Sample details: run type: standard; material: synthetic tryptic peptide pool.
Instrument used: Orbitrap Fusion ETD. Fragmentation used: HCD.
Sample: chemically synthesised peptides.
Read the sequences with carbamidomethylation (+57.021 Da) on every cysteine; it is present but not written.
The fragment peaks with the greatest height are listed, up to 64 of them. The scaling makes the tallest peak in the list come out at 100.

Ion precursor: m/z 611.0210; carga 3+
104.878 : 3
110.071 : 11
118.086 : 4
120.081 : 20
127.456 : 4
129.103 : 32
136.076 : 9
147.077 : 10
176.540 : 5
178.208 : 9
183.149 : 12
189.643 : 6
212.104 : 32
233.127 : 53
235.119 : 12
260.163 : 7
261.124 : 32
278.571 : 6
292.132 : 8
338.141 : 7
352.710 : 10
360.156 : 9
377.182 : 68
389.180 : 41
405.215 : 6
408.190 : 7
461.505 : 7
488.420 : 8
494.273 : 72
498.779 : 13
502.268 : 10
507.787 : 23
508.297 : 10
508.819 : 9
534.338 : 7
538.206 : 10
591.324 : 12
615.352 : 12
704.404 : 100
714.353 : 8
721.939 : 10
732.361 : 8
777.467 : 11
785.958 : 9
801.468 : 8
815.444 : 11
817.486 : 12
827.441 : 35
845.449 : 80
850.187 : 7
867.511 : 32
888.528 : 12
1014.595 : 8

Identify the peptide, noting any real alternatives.
YQLLAEKALPLPPHLQ [very strong, 99%]

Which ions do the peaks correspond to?
mz,ion
110.071,Imm-H
136.076,Imm-Y
147.077,y1+
260.163,y2+
292.132,b2+
352.710,y6++
405.215,b3+
494.273,y4+
591.324,y5+
704.404,y6+
801.468,y7+

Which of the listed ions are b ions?
b2 and b3.

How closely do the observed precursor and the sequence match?
Calculated m/z: 611.0207; error: +0.4 ppm.

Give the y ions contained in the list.
y1, y2, y4, y5, y6 and y7.